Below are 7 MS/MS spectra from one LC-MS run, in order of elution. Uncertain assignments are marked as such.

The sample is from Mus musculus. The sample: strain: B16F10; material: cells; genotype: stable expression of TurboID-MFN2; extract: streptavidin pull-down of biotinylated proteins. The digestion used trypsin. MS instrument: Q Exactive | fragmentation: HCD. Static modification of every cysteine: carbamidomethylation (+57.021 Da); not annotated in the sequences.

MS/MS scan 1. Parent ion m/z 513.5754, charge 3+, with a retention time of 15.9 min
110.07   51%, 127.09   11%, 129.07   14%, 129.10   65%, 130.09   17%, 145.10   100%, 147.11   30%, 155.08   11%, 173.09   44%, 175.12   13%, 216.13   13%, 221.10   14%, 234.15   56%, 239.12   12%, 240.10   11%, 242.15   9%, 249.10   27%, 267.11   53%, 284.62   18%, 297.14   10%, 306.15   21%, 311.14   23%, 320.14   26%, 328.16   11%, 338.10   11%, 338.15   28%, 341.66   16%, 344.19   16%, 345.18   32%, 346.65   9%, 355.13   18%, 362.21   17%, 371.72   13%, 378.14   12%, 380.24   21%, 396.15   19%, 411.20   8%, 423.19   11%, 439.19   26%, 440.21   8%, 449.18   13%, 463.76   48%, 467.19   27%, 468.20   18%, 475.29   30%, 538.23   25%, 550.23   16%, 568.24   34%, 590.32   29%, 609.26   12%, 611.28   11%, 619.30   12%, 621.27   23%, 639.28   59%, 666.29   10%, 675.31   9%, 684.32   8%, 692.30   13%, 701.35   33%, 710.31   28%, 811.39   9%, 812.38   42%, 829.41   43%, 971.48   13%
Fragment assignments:
- y1 +K, 147.11
- y2 +S, 234.15
- y3 +Q, 362.21
- y4 +L, 475.29
- y5 +D, 590.32
- y6 +Q[Ammonia-loss], 701.35
- y7 +Q, 829.41
- y9 +AA, 971.48
- y11++ +HE, 619.30
- b2 +TA, 173.09
- b4 +EH, 439.19
- b5 +E, 568.24
- b5++, 284.62
- b6 +A, 639.28
- b6++, 320.14
- b7 +A, 710.31
- y1-H2O, 129.10
- y1-NH3, 130.09
- y2-H2O, 216.13
- y3-H2O, 344.19
- y3-NH3, 345.18
- y6-NH3, 684.32
- y7-H2O, 811.39
- y7-NH3, 812.38
- y12-NH3++, 675.31
- b2-H2O, 155.08
- b5-H2O, 550.23
- b6-H2O, 621.27
- b6-H2O++, 311.14
- b7-H2O, 692.30
- b7-H2O++, 346.65
- a2, 145.10
- a6, 611.28
- int EH-CO, 239.12
- int QQ[Ammonia-loss], 240.10
- int LQ, 242.15
- int EH-H2O, 249.10
- int EH, 267.11
- int AEH, 338.15
- int QQ[Ammonia-loss]D, 355.13
- int EHE-H2O, 378.14
- int EHE, 396.15
- int AEHE, 467.19
- imm H, 110.07
Top candidate: TAEHEAAQQ[Ammonia-loss]DLQSK, 70%

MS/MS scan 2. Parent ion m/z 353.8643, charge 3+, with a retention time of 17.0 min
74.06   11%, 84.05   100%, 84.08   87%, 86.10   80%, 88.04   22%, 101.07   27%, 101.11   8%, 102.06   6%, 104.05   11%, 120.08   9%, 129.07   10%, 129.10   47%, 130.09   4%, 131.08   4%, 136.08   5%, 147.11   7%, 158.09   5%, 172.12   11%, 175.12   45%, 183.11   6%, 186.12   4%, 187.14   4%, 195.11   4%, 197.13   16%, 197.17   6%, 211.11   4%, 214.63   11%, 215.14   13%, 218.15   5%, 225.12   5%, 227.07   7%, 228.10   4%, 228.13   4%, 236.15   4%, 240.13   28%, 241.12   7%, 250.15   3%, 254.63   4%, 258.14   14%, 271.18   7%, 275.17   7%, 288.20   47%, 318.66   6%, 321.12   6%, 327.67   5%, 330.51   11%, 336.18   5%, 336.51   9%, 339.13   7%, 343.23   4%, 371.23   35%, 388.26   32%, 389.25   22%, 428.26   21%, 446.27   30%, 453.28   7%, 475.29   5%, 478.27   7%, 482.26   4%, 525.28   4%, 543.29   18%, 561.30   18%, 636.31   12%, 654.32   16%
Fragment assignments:
- y1 +R, 175.12
- y2 +L, 288.20
- y3 +T, 389.25
- y4 +G, 446.27
- y5 +N[Deamidated], 561.30
- b2 +KE, 258.14
- b3 +I, 371.23
- b4++ +Q, 250.15
- y1-NH3, 158.09
- y2-NH3, 271.18
- y3-H2O++, 186.12
- y4-H2O, 428.26
- y4-H2O++, 214.63
- y5-H2O, 543.29
- b2-H2O, 240.13
- b2-NH3, 241.12
- b4-NH3, 482.26
- a1, 101.11
- a3, 343.23
- int TL-CO, 187.14
- int TL-H2O, 197.13
- int TL, 215.14
- imm T, 74.06
- imm E-H2O, 84.05
- imm K-NH3, 84.08
- imm L/I, 86.10
- imm Q, 101.07
- imm E, 102.06
Top candidate: KEIQN[Deamidated]GTLR, 99%
Organism: Mus musculus

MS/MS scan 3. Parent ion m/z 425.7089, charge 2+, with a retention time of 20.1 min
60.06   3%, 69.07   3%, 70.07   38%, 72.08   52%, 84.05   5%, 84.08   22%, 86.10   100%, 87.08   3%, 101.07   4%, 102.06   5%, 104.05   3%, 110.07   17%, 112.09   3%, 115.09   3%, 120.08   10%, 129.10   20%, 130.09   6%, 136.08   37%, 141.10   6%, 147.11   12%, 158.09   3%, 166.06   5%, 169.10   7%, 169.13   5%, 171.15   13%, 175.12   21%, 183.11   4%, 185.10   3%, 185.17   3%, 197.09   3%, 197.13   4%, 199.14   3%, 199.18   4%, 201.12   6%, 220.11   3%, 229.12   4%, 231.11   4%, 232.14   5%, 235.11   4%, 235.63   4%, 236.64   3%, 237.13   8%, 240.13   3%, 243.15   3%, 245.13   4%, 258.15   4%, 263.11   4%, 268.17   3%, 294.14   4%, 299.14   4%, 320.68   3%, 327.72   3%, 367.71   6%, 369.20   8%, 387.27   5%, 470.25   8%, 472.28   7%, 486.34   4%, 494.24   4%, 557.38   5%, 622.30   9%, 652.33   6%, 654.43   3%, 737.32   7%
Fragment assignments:
- y1 +R, 175.12
- y4 +TMS, 494.24
- y6 +GA, 622.30
- y7 +D, 737.32
- b2 +ID, 229.12
- y1-NH3, 158.09
- y2-NH3, 245.13
- a2, 201.12
- a3, 258.15
- imm L/I, 86.10
- imm M, 104.05
- imm R-NH3, 112.09
Top candidate: IDGATMSR, 55%

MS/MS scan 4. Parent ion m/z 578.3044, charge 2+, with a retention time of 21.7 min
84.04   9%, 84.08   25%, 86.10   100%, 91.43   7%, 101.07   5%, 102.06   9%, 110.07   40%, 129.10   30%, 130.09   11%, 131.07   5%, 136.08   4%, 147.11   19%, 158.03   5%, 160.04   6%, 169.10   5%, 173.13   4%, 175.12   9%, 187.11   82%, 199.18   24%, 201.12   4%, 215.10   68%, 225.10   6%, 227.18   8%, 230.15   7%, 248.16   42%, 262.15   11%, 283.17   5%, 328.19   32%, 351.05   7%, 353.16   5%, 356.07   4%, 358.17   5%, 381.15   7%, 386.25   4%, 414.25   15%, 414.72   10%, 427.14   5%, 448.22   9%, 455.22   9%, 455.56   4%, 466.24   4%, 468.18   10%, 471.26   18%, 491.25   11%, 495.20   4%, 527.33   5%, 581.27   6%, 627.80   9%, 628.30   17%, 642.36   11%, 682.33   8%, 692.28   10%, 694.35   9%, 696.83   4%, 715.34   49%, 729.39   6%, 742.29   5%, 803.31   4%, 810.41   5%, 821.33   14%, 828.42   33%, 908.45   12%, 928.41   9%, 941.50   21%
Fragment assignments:
- y1 +K, 147.11
- y2 +T, 248.16
- y4 +QD, 491.25
- y5 +H, 628.30
- y6 +S, 715.34
- y6++, 358.17
- y7 +L, 828.42
- y7++, 414.72
- y8 +L, 941.50
- y8++, 471.26
- b2 +DV, 215.10
- b3 +L, 328.19
- b8, 908.45
- y1-H2O, 129.10
- y1-NH3, 130.09
- y2-H2O, 230.15
- y7-H2O, 810.41
- a2, 187.11
- int LS-CO, 173.13
- int LL-CO, 199.18
- int LS, 201.12
- int SH, 225.10
- int LL, 227.18
- int SHQ, 353.16
- int HQD, 381.15
- int LSHQ, 466.24
- int SHQD, 468.18
- imm Q-NH3, 84.04
- imm K-NH3, 84.08
- imm L/I, 86.10
- imm Q, 101.07
- imm H, 110.07
Top candidate: DVLLSHQDTK, 99%
Organism: Mus musculus; Cleavage: one end was not made by the enzyme

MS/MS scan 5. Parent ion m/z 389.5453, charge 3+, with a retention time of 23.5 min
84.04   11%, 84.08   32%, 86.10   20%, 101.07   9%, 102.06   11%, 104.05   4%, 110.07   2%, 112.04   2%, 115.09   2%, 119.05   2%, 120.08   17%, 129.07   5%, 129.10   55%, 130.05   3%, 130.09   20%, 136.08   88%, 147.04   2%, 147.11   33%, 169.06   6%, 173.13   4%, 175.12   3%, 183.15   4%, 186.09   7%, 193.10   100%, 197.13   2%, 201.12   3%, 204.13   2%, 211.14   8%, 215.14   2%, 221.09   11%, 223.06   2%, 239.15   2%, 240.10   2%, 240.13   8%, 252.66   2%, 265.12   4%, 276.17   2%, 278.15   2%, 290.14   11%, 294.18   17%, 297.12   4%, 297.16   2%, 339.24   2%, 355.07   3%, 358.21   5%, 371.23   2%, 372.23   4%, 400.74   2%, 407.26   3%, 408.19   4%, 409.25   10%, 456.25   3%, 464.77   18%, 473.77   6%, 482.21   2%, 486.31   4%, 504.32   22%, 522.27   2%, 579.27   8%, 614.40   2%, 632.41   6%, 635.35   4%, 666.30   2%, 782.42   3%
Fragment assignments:
- y1 +K, 147.11
- y2 +F, 294.18
- y3 +L, 407.26
- y3++, 204.13
- y4 +P, 504.32
- y4++, 252.66
- y5 +K, 632.41
- y7++ +GQ, 409.25
- y8++ +E, 473.77
- b2 +GY, 221.09
- y1-H2O, 129.10
- y1-NH3, 130.09
- y2-H2O, 276.17
- y4-H2O, 486.31
- y6-NH3++, 372.23
- y7-NH3++, 400.74
- y8-H2O++, 464.77
- a2, 193.10
- int PL-CO, 183.15
- int GQ, 186.09
- int PL, 211.14
- int KPL, 339.24
- int PLF, 358.21
- imm E-H2O, 84.04
- imm K-NH3, 84.08
- imm L/I, 86.10
- imm Q, 101.07
- imm E, 102.06
- imm F, 120.08
- imm Y, 136.08
Top candidate: GYEGQKPLFK, 99%
Organism: Mus musculus; Cleavage: one end was not made by the enzyme

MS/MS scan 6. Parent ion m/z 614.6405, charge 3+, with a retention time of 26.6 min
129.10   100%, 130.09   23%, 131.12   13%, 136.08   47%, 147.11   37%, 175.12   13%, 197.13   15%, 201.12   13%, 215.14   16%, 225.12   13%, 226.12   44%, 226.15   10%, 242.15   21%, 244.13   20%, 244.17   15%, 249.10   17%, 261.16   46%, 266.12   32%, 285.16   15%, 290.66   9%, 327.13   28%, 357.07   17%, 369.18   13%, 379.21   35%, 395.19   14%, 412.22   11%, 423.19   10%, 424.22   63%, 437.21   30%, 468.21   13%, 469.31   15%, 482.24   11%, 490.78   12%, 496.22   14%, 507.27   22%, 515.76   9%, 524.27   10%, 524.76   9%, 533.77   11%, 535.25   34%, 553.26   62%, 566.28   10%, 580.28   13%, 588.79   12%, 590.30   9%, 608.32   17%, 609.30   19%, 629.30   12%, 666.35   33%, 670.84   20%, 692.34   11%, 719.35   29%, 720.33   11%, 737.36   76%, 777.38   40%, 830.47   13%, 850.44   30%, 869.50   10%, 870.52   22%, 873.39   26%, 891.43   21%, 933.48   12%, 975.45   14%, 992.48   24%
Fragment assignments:
- y1 +K, 147.11
- y2 +N, 261.16
- y3 +Y, 424.22
- y4 +E, 553.26
- y5 +L, 666.35
- y7 +N[Ammonia-loss]Q, 891.43
- y8 +T, 992.48
- b2 +LQ, 242.15
- b3 +H, 379.21
- b4 +Q, 507.27
- b5 +T, 608.32
- b6 +E, 737.36
- b6++, 369.18
- b7 +L, 850.44
- b9++ +TN[Ammonia-loss], 524.76
- b10++ +Q, 588.79
- y1-H2O, 129.10
- y1-NH3, 130.09
- y2-NH3, 244.13
- y4-H2O, 535.25
- y6-NH3, 777.38
- y7-H2O++, 437.21
- y8-NH3, 975.45
- b2-NH3, 225.12
- b5-H2O, 590.30
- b6-H2O, 719.35
- b6-NH3, 720.33
- b8-H2O, 933.48
- b9-H2O++, 515.76
- b10-NH3++, 580.28
- int LT-H2O, 197.13
- int LT, 215.14
- int QH, 266.12
- int TN[Ammonia-loss]Q, 327.13
- int N[Ammonia-loss]QLE, 468.21
- int HQTE, 496.22
- imm Y, 136.08
Top candidate: LQHQTELTN[Ammonia-loss]QLEYNK, 65%; else LQHQTELTNQ[Ammonia-loss]LEYNK, 10%
Localization is not certain.

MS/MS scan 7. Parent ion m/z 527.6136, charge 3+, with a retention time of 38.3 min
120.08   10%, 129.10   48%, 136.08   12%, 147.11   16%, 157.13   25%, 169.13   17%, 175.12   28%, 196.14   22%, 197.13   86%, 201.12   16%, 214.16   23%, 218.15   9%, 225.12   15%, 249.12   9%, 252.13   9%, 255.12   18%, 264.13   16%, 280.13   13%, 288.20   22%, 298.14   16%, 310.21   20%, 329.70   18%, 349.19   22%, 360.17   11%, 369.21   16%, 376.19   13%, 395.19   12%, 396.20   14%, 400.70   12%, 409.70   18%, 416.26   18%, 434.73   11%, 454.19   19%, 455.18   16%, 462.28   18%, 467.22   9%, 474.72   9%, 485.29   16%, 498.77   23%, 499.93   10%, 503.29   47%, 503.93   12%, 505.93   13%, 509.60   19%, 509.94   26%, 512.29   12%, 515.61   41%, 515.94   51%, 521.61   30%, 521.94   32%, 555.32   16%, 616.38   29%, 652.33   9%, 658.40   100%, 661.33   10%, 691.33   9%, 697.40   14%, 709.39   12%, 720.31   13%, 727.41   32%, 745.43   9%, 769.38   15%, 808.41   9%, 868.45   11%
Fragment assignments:
- y1 +R, 175.12
- y2 +L, 288.20
- y3 +Q, 416.26
- y4 +S, 503.29
- y5 +L, 616.38
- y6 +E[Cation:Al], 769.38
- y7 +V, 868.45
- y7++, 434.73
- y8++ +K, 498.77
- y9++ +L, 555.32
- y4-H2O, 485.29
- y6-H2O++, 376.19
- y11-H2O++, 661.33
- b2-NH3, 225.12
- b4-H2O, 454.19
- b4-NH3, 455.18
- b8-NH3++, 474.72
- a2, 214.16
- precursor-H2O+++, 521.61
- precursor-NH3+++, 521.94
Top candidate: QLDDLKVELSQLR and an aluminium ion in place of three protons (+23.958 Da), position not fixed by the fragments, 90%
Organism: Mus musculus